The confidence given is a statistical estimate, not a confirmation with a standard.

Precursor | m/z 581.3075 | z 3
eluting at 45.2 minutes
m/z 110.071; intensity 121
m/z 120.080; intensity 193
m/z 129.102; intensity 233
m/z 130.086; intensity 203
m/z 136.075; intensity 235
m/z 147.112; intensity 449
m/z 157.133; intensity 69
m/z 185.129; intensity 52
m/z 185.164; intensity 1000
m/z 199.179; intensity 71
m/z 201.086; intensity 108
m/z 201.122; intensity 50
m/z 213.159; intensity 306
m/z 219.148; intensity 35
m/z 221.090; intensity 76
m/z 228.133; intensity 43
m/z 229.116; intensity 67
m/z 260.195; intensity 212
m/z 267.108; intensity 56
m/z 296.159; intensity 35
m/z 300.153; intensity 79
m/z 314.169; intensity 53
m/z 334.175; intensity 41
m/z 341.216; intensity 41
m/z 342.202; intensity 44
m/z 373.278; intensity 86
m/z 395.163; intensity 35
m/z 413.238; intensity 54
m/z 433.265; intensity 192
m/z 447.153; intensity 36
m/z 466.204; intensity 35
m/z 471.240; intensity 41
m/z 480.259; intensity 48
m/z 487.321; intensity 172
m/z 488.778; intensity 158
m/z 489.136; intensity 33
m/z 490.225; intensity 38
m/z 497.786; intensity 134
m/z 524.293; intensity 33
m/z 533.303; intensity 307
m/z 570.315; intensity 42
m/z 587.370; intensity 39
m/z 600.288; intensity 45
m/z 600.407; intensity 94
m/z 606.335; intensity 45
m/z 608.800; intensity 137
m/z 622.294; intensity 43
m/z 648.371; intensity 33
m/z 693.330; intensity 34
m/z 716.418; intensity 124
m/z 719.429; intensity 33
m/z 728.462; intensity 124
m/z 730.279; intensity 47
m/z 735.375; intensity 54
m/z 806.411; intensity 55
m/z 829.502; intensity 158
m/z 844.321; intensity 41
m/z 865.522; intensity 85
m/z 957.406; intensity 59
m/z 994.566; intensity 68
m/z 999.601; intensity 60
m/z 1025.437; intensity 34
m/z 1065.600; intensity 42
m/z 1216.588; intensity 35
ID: LVEALC[Trioxidation]AEHQINLIK (highly likely, 90%)
Elemental formula: C75H128N20O25S
Calculated mass: 1740.9080 Da
Source protein: Small ribosomal subunit protein eS12 (RPS12, P25398)
Location: 64-78
Precursor neutral mass: 1740.901 Da
Residues the ladder does not order: L1-V2
Assigned peaks: 110.071 is immonium H, 129.102 is y1-H2O, 130.086 is y1-NH3, 147.112 is y1, 157.133 is internal AL-CO, 185.129 is internal AL, 185.164 is a2, 201.086 is internal EA, 201.122 is internal VE-CO, 213.159 is b2, 228.133 is internal IN, 229.116 is internal VE, 260.195 is y2, 267.108 is internal EH, 296.159 is internal EAL-H2O, 300.153 is internal VEA, 314.169 is internal EAL, 341.216 is internal INL, 342.202 is b3, 373.278 is y3, 395.163 is internal EHQ, 413.238 is b4, 433.265 is y7²⁺, 466.204 is internal AEHQ, 487.321 is y4, 488.778 is y8-H2O²⁺, 489.136 is internal C[Trioxidation]AEH, 497.786 is y8²⁺, 524.293 is y9-H2O²⁺, 533.303 is y9²⁺, 600.288 is y10-NH3²⁺, 600.407 is y5, 608.800 is y10²⁺, 728.462 is y6, 865.522 is y7, 994.566 is y8, 1065.600 is y9, 1216.588 is y10

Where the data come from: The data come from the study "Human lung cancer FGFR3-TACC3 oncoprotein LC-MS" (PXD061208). Species of origin: Homo sapiens. The study looks for interaction partners that may mediate oncogenesis driven by the FGFR3-TACC3 fusion in lung cancer. FLAG immunoprecipitates from A549 cells expressing FGFR3 or one of two FGFR3-TACC3 fusion variants (FTS, FTL) were analysed by label-free quantitative proteomics. Experimental condition: strain: A549; material: cell lysate immunoprecipitate; genotype: FGFR3 overexpression; extract: anti-FLAG immunoprecipitation. Digestion of the proteins employed trypsin. Data were collected with HCD fragmentation on Orbitrap Exploris 480.